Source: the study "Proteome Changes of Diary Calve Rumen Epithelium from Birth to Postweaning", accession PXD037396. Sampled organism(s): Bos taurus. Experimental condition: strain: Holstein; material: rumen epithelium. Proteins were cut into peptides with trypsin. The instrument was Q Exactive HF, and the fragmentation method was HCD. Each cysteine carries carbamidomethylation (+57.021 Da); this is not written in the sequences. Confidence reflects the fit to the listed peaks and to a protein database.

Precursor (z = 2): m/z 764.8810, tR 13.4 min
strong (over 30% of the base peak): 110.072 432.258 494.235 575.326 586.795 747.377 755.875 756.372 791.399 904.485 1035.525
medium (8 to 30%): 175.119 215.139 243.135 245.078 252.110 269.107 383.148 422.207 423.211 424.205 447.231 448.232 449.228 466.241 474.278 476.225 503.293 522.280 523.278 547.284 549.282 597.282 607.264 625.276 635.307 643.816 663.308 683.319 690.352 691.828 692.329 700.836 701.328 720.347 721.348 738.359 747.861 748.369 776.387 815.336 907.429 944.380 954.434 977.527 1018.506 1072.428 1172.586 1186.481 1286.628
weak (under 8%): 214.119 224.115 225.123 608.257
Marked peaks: 474.28 y4, 575.33 y5 +T, 690.35 y6 +D, 791.40 y7 +T, 904.49 y8 +L, 1035.53 y9 +M, 1172.59 y10 +H, 586.80 y10^2+, 1286.63 y11 +N, 643.82 y11^2+, 243.14 b2 +EL, 494.24 b4 +NH, 625.28 b5 +M, 738.36 b6 +L, 954.43 b8 +TD, 691.83 b12^2+, 1018.51 y9-NH3, 635.31 y11-NH3^2+, 225.12 b2-H2O, 476.23 b4-H2O, 607.26 b5-H2O, 720.35 b6-H2O, 683.32 b12-NH3^2+, 215.14 a2, 466.24 a4, 597.28 a5, 755.88 precursor-H2O^2+, 756.37 precursor-NH3^2+, 224.12 internal-NH-CO, 252.11 internal-NH, 269.11 internal-HM, 383.15 internal-NHM, 110.07 imm. H, 692.33 b12^2+ 13C
Rank 1: ELNHMLTDTGNRK
Est. probability: 0.99
Cleavages seen: 9 of 12
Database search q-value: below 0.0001
Protein: Protein S100-A16 (S100A16, Q0VCM0)
Taxon: Bos taurus
Residues the ladder does not order: E1-L2, G10-R12